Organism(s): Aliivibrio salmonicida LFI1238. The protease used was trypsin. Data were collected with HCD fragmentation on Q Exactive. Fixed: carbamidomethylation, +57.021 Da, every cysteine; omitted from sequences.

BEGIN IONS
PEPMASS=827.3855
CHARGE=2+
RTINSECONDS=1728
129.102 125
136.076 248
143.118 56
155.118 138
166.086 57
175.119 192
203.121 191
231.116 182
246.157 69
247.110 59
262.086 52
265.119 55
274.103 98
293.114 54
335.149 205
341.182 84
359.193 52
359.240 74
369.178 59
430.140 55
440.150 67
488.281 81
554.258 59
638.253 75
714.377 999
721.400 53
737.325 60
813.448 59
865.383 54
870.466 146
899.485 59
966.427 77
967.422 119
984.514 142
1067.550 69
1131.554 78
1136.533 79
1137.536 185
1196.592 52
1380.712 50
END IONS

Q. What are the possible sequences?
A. VMYEM(+15.99)NGVPEELAR, probability 98%

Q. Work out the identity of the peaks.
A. 136.076 is imm(Y), 175.119 is y1, 203.121 is a2, 231.116 is b2, 246.157 is y2, 262.086 is internal M(+15.99)N, 265.119 is internal YE-CO, 293.114 is internal YE, 359.240 is y3, 440.150 is internal YEM(+15.99), 488.281 is y4, 714.377 is y6, 813.448 is y7, 870.466 is y8, 984.514 is y9, 1067.550 is y10-CH4SO, 1131.554 is y10, 1196.592 is y11-CH4SO
Likely interfering peptide: ESGLQGLTQVTSDCR [z=2] - 274.103 is b3, 335.149 is y2, 638.253 is y5, 737.325 is y6, 865.383 is y7, 966.427 is y8, 1136.533 is y10